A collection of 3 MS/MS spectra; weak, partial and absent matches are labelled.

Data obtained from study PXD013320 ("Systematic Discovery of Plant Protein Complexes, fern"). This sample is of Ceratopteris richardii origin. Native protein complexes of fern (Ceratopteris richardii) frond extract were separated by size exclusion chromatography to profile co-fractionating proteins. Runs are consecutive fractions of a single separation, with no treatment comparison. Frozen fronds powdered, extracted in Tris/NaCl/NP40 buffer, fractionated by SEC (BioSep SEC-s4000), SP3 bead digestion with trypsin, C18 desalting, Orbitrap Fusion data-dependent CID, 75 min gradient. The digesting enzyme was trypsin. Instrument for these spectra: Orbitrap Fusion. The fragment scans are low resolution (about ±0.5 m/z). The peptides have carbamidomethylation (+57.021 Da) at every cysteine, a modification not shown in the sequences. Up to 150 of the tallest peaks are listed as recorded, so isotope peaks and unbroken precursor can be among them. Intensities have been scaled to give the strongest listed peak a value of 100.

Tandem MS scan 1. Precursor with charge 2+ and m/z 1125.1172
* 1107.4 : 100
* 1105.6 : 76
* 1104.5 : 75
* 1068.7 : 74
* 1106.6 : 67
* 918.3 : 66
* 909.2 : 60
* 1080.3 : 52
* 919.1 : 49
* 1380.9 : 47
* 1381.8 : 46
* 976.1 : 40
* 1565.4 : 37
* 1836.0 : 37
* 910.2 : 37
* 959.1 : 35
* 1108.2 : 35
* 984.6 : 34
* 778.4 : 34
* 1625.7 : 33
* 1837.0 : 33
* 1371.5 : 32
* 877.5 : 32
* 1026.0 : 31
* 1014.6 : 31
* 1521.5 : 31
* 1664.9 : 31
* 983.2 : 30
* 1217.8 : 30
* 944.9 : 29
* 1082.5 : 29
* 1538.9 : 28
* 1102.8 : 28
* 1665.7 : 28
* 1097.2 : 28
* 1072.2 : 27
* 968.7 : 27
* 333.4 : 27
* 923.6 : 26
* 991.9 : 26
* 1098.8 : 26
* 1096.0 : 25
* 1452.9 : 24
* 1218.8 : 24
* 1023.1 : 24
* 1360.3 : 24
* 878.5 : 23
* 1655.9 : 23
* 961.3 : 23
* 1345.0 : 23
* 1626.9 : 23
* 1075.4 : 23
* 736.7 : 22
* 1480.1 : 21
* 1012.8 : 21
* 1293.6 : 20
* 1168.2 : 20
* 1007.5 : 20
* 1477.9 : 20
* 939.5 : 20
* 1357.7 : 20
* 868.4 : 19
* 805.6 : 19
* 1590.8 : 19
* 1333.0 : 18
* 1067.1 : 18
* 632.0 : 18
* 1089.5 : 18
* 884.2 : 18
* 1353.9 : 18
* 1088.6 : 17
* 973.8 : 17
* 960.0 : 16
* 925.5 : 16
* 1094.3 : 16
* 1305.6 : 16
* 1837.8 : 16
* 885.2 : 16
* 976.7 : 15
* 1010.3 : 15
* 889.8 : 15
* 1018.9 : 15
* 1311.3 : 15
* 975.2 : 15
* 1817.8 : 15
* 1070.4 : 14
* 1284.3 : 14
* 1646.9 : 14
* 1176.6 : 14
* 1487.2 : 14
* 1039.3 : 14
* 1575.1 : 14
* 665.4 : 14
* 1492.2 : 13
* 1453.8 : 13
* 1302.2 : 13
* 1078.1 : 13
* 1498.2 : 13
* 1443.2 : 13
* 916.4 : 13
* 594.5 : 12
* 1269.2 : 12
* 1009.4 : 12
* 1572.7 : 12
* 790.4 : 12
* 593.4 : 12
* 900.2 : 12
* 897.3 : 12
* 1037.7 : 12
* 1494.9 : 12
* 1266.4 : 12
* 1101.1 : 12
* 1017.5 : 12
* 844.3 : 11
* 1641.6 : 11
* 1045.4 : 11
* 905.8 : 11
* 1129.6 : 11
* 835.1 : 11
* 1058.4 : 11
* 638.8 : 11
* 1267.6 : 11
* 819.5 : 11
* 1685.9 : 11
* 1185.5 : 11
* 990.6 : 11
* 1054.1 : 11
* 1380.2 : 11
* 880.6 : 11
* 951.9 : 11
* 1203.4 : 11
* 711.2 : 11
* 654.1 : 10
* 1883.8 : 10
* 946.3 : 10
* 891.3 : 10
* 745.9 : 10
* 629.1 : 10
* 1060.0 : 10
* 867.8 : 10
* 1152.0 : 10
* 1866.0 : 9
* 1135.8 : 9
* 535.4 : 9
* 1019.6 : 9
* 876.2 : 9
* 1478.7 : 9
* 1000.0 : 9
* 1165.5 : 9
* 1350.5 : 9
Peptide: GLIEPISSAYINLVNADFIAK isolated at M+1, secure, 99%
Neutral mass: 2248.220 Da (M+1 peak)
Labelled peaks:
1104.5: y10
1380.9: y12
1381.8: y12 isotope
1836.0: y17
778.4: y7
1625.7: y15
1837.0: y17 isotope
877.5: y8
983.2: y18++
1217.8: y11
1538.9: y14
1452.9: b14-H2O
1218.8: y11 isotope
1655.9: b16
868.4: b9
593.4: y5
990.6: y9

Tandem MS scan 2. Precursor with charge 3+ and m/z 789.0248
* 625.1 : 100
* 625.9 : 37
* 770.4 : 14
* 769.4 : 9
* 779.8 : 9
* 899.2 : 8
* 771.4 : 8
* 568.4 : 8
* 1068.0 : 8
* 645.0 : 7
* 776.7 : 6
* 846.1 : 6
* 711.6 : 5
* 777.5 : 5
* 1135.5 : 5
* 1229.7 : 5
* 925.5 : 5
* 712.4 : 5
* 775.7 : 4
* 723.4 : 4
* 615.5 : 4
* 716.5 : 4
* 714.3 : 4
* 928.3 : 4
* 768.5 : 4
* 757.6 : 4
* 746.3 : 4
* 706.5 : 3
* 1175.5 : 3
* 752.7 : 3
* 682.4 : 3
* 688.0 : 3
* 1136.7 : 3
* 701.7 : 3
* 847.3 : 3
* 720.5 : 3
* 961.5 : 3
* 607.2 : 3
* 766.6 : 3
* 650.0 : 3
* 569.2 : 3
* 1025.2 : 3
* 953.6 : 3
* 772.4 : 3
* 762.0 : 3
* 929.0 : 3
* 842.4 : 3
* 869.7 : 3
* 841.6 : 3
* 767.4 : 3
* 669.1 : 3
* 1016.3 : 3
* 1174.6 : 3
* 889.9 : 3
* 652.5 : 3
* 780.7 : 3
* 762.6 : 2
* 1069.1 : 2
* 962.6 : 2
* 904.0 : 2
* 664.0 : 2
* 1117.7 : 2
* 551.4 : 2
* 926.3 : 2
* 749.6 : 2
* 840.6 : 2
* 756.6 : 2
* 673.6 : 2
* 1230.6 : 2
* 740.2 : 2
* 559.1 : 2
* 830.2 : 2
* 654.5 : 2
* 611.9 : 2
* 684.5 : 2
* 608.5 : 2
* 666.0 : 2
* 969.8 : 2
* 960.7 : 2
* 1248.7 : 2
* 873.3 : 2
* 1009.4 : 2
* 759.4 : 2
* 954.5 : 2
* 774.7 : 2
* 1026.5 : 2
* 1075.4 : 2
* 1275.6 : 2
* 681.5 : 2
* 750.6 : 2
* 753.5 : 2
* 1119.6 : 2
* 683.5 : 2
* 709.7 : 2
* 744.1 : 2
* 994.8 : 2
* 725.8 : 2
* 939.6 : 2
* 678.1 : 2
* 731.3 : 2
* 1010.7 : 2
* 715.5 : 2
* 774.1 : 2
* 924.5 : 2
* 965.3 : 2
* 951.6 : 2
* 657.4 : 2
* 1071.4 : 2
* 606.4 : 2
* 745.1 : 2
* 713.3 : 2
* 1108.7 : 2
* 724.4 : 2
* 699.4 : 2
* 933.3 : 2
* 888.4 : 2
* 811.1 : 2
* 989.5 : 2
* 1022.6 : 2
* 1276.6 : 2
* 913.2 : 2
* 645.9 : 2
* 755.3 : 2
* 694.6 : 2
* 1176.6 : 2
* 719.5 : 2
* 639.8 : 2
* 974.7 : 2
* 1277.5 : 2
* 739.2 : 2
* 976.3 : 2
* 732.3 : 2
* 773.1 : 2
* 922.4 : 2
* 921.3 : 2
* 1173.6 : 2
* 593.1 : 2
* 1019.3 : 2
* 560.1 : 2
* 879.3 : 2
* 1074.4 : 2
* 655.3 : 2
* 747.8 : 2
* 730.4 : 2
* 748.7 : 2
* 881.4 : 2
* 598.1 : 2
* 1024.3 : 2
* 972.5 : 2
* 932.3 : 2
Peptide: not identified
Neutral mass: 2364.053 Da

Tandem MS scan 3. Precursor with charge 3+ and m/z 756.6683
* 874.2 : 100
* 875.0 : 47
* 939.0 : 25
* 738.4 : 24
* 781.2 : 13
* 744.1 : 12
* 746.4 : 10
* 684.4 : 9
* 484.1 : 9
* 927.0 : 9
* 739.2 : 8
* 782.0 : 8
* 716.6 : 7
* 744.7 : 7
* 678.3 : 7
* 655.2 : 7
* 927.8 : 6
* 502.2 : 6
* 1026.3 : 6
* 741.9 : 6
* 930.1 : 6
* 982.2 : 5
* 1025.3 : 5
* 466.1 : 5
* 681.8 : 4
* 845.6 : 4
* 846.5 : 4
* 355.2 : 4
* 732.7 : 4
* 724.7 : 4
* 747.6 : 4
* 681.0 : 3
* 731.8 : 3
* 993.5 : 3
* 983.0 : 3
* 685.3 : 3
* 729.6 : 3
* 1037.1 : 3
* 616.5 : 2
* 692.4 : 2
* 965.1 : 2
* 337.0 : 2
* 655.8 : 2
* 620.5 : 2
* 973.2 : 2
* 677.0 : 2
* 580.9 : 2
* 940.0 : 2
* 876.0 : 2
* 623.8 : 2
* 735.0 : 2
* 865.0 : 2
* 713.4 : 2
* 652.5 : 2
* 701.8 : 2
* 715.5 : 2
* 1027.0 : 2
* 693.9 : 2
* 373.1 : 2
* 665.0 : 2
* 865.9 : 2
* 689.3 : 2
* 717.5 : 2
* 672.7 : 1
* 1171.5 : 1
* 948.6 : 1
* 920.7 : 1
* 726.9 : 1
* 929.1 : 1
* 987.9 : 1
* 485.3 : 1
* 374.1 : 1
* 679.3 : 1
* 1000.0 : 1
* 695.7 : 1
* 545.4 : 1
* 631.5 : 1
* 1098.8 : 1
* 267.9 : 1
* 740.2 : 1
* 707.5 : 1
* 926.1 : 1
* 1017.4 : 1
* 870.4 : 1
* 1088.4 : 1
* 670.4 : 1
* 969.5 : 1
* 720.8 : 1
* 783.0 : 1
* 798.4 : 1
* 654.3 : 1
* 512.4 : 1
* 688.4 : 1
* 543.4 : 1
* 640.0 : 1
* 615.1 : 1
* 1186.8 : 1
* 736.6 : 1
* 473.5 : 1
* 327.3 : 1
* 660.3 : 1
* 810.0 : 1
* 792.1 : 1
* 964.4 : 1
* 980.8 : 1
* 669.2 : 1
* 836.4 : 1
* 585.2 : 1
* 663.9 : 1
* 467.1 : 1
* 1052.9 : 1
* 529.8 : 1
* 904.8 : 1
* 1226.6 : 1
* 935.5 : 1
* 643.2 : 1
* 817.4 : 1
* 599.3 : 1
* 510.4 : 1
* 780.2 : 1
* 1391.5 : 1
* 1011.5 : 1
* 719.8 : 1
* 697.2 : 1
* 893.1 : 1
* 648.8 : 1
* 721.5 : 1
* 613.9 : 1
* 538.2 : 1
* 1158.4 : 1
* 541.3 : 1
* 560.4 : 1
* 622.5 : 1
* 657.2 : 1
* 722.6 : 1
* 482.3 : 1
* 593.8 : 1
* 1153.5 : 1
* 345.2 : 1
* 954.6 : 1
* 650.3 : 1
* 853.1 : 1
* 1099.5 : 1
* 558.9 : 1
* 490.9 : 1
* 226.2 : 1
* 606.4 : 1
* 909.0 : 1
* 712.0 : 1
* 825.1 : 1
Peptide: ESSSEGEEAEAANEEEKDVVK isolated at M+2, secure, 99%
Neutral mass: 2266.983 Da (M+2 peak)
Labelled peaks:
874.2: y16++
781.2: y14++
684.4: y19+++
716.6: y13++
502.2: b5-H2O
982.2: y18++
845.6: y15++
681.0: y12++
616.5: y11++